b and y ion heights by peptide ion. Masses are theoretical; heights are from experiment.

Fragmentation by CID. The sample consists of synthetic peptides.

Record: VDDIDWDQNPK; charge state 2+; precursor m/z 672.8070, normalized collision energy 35
    902.400;100.00 <y7>
    787.373;45.00 <y6>
    601.294;40.87 <y5>
    330.130;28.69 <b3>
    558.241;19.25 <b5>
    744.320;15.30 <b6>
    1130.511;14.17 <y9>
    486.267;13.21 <y4>
    443.214;12.46 <b4>
    1101.448;12.28 <b9>
    1015.484;11.06 <y8>
    358.208;10.00 <y3>
    859.347;9.54 <b7>
    244.166;8.22 <y2>
    987.405;7.48 <b8>
    565.759;6.54 <y9 2+>
    215.103;3.95 <b2>
    623.273;3.12 <y10 2+>
    1245.538;2.49 <y10>
    508.246;1.33 <y8 2+>
    451.704;0.93 <y7 2+>
    1198.501;0.51 <b10>
    394.190;0.05 <y6 2+>
    301.151;0.04 <y5 2+>

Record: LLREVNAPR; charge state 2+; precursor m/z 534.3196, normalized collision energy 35
    796.468;100.00 <b7>
    685.363;90.09 <y6>
    556.320;58.94 <y5>
    512.319;42.33 <b4>
    725.430;37.23 <b6>
    457.252;32.93 <y4>
    421.236;26.00 <y7 2+>
    272.172;25.10 <y2>
    383.277;23.19 <b3>
    893.520;23.13 <b8>
    477.778;20.41 <y8 2+>
    175.119;17.61 <y1>
    343.185;14.87 <y6 2+>
    343.209;14.87 <y3>
    611.388;13.22 <b5>
    227.175;10.30 <b2>
    447.264;3.00 <b8 2+>
    229.130;2.82 <y4 2+>
    841.464;2.14 <y7>
    398.737;1.86 <b7 2+>
    363.219;1.85 <b6 2+>
    306.197;0.95 <b5 2+>
    954.548;0.47 <y8>

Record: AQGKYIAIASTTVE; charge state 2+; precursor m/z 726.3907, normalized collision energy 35
    845.488;100.00 <b8>
    916.525;41.97 <b9>
    607.293;41.55 <y6>
    661.367;30.35 <b6>
    652.864;15.69 <b13 2+>
    791.415;14.50 <y8>
    536.256;14.28 <y5>
    1205.652;11.54 <b12>
    1003.557;9.97 <b10>
    732.404;9.83 <b7>
    1104.605;9.27 <b11>
    603.330;6.46 <b12 2+>
    1252.678;5.22 <y12>
    247.129;4.64 <y2>
    449.224;4.28 <y4>
    502.282;4.14 <b10 2+>
    348.177;3.87 <y3>
    548.283;3.59 <b5>
    385.219;2.76 <b4>
    690.872;2.68 <y13 2+>
    904.499;2.11 <y9>
    552.806;1.95 <b11 2+>
    458.766;1.79 <b9 2+>
    1067.562;1.61 <y10>
    1304.721;0.99 <b13>
    598.332;0.67 <y11 2+>
    423.248;0.62 <b8 2+>
    1195.657;0.47 <y11>
    257.124;0.30 <b3>
    720.377;0.08 <y7>

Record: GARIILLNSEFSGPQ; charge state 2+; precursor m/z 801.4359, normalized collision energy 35
    737.407;100.00 <y13 2+>
    737.503;100.00 <b7>
    1214.689;63.96 <b11>
    1091.537;62.60 <y10>
    1358.743;58.20 <b13>
    865.369;57.96 <y8>
    511.335;57.86 <b5>
    624.419;56.25 <b6>
    1301.721;52.39 <b12>
    978.453;47.58 <y9>
    1067.621;45.31 <b10>
    851.546;39.50 <b8>
    535.251;26.15 <y5>
    751.326;25.93 <y7>
    388.183;21.74 <y4>
    244.129;20.72 <y2>
    301.151;20.25 <y3>
    938.578;19.93 <b9>
    728.401;15.22 <b14 2+>
    664.294;11.37 <y6>
    398.251;8.01 <b4>
    1204.621;7.82 <y11>
    285.167;5.75 <b3>
    772.925;5.25 <y14 2+>
    679.875;4.22 <b13 2+>
    1317.705;3.98 <y12>
    607.848;1.73 <b11 2+>
    534.314;0.81 <b10 2+>
    651.364;0.71 <b12 2+>
    1455.795;0.56 <b14>
    426.277;0.10 <b8 2+>
    369.255;0.07 <b7 2+>
    1473.806;0.06 <y13>

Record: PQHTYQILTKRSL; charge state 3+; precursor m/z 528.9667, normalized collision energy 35
    680.391;100.00 <y11 2+>
    491.261;31.91 <b8 2+>
    604.378;17.80 <y5>
    611.861;11.68 <y10 2+>
    717.462;10.96 <y6>
    226.119;9.47 <b2>
    744.420;6.99 <y12 2+>
    378.177;6.72 <b6 2+>
    434.719;5.63 <b7 2+>
    503.330;5.21 <y4>
    561.338;5.00 <y9 2+>
    755.347;5.00 <b6>
    415.777;4.88 <y7 2+>
    830.546;4.28 <y7>
    868.431;3.86 <b7>
    359.235;3.80 <y6 2+>
    375.235;3.27 <y3>
    479.806;2.77 <y8 2+>
    363.178;2.17 <b3>
    627.289;2.13 <b5>
    302.692;1.87 <y5 2+>
    727.399;1.53 <b12 2+>
    464.225;1.39 <b4>
    1121.668;1.13 <y9>
    683.883;1.11 <b11 2+>
    958.604;0.77 <y8>
    314.148;0.64 <b5 2+>
    219.134;0.48 <y2>
    981.515;0.46 <b8>
    1222.715;0.35 <y10>
    1082.563;0.25 <b9>
    541.785;0.16 <b9 2+>
    182.092;0.15 <b3 2+>
    252.169;0.15 <y4 2+>
    188.121;0.02 <y3 2+>

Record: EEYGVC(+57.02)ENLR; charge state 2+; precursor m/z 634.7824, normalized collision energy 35
    691.319;100.00 <y5>
    505.740;52.39 <y8 2+>
    847.409;21.31 <y7>
    531.289;16.76 <y4>
    1010.472;12.94 <y8>
    578.246;10.42 <b5>
    402.246;9.88 <y3>
    790.388;7.42 <y6>
    288.203;6.83 <y2>
    981.362;4.44 <b8>
    259.092;3.15 <b2>
    422.156;2.14 <b3>
    1094.446;2.04 <b9>
    738.276;1.78 <b6>
    395.697;1.50 <y6 2+>
    867.319;1.33 <b7>
    424.208;1.27 <y7 2+>
    570.261;1.08 <y9 2+>
    479.177;1.05 <b4>
    1139.515;0.87 <y9>
    346.163;0.77 <y5 2+>

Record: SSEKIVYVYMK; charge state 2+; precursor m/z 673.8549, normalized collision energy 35
    802.417;100.00 <y6>
    915.501;93.95 <y7>
    703.348;47.36 <y5>
    545.293;41.87 <b5>
    906.493;26.00 <b8>
    644.361;25.63 <b6>
    441.217;25.12 <y3>
    522.302;22.62 <y8 2+>
    1069.556;22.34 <b9>
    1043.596;17.71 <y8>
    540.285;16.00 <y4>
    1200.597;15.10 <b10>
    807.425;13.04 <b7>
    586.823;11.29 <y9 2+>
    600.802;10.53 <b10 2+>
    432.209;10.52 <b4>
    630.339;8.50 <y10 2+>
    278.153;7.38 <y2>
    1172.638;6.30 <y9>
    304.114;3.92 <b3>
    535.282;3.42 <b9 2+>
    458.254;2.88 <y7 2+>
    453.750;1.58 <b8 2+>
    352.178;1.54 <y5 2+>
    273.150;1.12 <b5 2+>
    404.216;1.06 <b7 2+>
    1259.670;0.10 <y10>

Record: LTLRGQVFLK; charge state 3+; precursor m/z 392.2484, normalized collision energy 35
    480.803;100.00 <y8 2+>
    531.327;54.64 <y9 2+>
    215.139;8.90 <b2>
    424.261;2.60 <y7 2+>
    458.274;2.44 <b8 2+>
    407.265;1.72 <y3>
    506.334;1.50 <y4>
    514.816;0.87 <b9 2+>
    669.404;0.62 <b6>
    335.206;0.62 <b6 2+>
    260.197;0.45 <y2>
    384.740;0.40 <b7 2+>
    147.113;0.36 <y1>
    242.666;0.30 <b4 2+>
    317.700;0.30 <y5 2+>
    253.670;0.28 <y4 2+>
    328.223;0.21 <b3>
    915.541;0.20 <b8>
    691.414;0.19 <y6>
    484.324;0.17 <b4>
    346.211;0.13 <y6 2+>
    768.473;0.09 <b7>
    271.176;0.08 <b5 2+>
    634.392;0.07 <y5>
    204.136;0.04 <y3 2+>
    541.346;0.02 <b5>

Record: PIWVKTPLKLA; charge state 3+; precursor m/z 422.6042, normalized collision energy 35
    312.697;100.00 <b5 2+>
    541.371;62.11 <y5>
    528.334;52.93 <y9 2+>
    624.387;51.51 <b5>
    271.189;46.95 <y5 2+>
    321.713;32.93 <y6 2+>
    496.292;25.24 <b4>
    363.221;20.21 <b6 2+>
    211.144;16.16 <b2>
    397.223;13.45 <b3>
    642.419;8.90 <y6>
    444.318;8.84 <y4>
    584.876;8.56 <y10 2+>
    468.289;6.60 <b8 2+>
    203.139;5.81 <y2>
    588.879;4.93 <b10 2+>
    331.234;4.46 <y3>
    532.337;4.33 <b9 2+>
    725.434;4.31 <b6>
    435.295;2.21 <y8 2+>
    770.513;2.04 <y7>
    385.760;1.85 <y7 2+>
    935.571;0.57 <b8>
    869.582;0.43 <y8>
    1055.661;0.01 <y9>
    166.121;0.01 <y3 2+>
    822.487;0.01 <b7>

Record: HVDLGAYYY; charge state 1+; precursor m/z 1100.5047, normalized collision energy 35
    919.431;100.00 <b8>
    756.367;69.24 <b7>
    593.304;25.15 <b6>
    465.246;6.10 <b4>
    522.267;6.00 <b5>
    352.162;3.76 <b3>
    749.350;3.63 <y6>
    864.377;3.50 <y7>
    508.208;1.81 <y3>
    963.446;1.66 <y8>
    345.145;0.84 <y2>
    636.266;0.47 <y5>
    579.245;0.29 <y4>

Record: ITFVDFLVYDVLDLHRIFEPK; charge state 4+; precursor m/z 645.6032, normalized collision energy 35
    789.462;100.00 <y6>
    822.774;17.04 <y20 3+>
    822.941;17.04 <y13 2+>
    872.475;8.78 <y14 2+>
    741.409;7.63 <y12 2+>
    548.963;5.31 <y13 3+>
    929.017;4.05 <y15 2+>
    215.139;3.17 <b2>
    581.986;3.03 <y14 3+>
    634.362;3.02 <y10 2+>
    683.896;2.86 <y11 2+>
    836.455;1.81 <b7>
    619.680;1.67 <y15 3+>
    577.819;1.43 <y9 2+>
    1002.551;1.25 <y16 2+>
    244.166;1.23 <y2>
    723.371;1.15 <b6>
    668.703;1.07 <y16 3+>
    935.524;1.07 <b8>
    362.207;1.03 <b3>
    187.108;1.01 <y3 2+>
    520.277;0.73 <y4>
    520.306;0.73 <y8 2+>
    461.276;0.52 <b4>
    456.266;0.45 <y11 3+>
    633.361;0.42 <y5>
    395.235;0.39 <y6 2+>
    576.303;0.34 <b5>
    1213.614;0.29 <b10>
    385.549;0.21 <y9 3+>
    811.767;0.21 <b20 3+>
    687.379;0.18 <b17 3+>
    347.206;0.15 <y8 3+>
    494.609;0.13 <y12 3+>
    736.401;0.13 <b18 3+>
    926.521;0.11 <y7>
    1312.682;0.11 <b11>
    1039.605;0.10 <y8>
    373.208;0.08 <y3>
    1098.587;0.07 <b9>
    423.243;0.06 <y10 3+>
    1104.099;0.05 <b18 2+>
    895.972;0.04 <b15 2+>
    317.184;0.03 <y5 2+>
    1030.564;0.03 <b17 2+>
    649.684;0.02 <b16 3+>
    1168.620;0.02 <b19 2+>
    974.022;0.01 <b16 2+>
    1154.632;0.01 <y9>
    1183.133;0.01 <y19 2+>
    309.512;0.01 <y7 3+>
    1366.784;0.01 <y11>

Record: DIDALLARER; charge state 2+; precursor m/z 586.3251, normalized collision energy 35
    414.756;100.00 <y7 2+>
    415.182;100.00 <b4>
    528.812;76.95 <y9 2+>
    997.531;11.71 <b9>
    472.270;7.07 <y8 2+>
    344.145;4.68 <b3>
    644.384;3.88 <y5>
    175.119;3.16 <y1>
    531.300;3.06 <y4>
    868.489;2.22 <b8>
    229.118;2.06 <b2>
    379.238;1.61 <y6 2+>
    304.162;1.45 <y2>
    322.696;1.36 <y5 2+>
    757.468;1.30 <y6>
    641.350;1.28 <b6>
    460.263;1.10 <y3>
    943.532;0.68 <y8>
    712.388;0.66 <b7>
    828.505;0.42 <y7>
    499.269;0.08 <b9 2+>

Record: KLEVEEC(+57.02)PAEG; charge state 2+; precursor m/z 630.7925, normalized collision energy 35
    593.276;100.00 <b10 2+>
    888.413;23.01 <b7>
    1056.503;15.91 <b9>
    599.340;13.61 <b5>
    470.297;13.60 <b4>
    373.172;13.44 <y4>
    533.202;10.23 <y5>
    728.383;9.50 <b6>
    528.755;9.30 <b9 2+>
    1019.399;8.23 <y9>
    371.229;6.40 <b3>
    791.288;6.07 <y7>
    1132.483;5.71 <y10>
    890.356;4.70 <y8>
    662.245;3.76 <y6>
    493.237;3.02 <b8 2+>
    205.082;2.09 <y2>
    242.186;1.82 <b2>
    985.466;1.32 <b8>
    276.119;0.91 <y3>
    300.174;0.27 <b5 2+>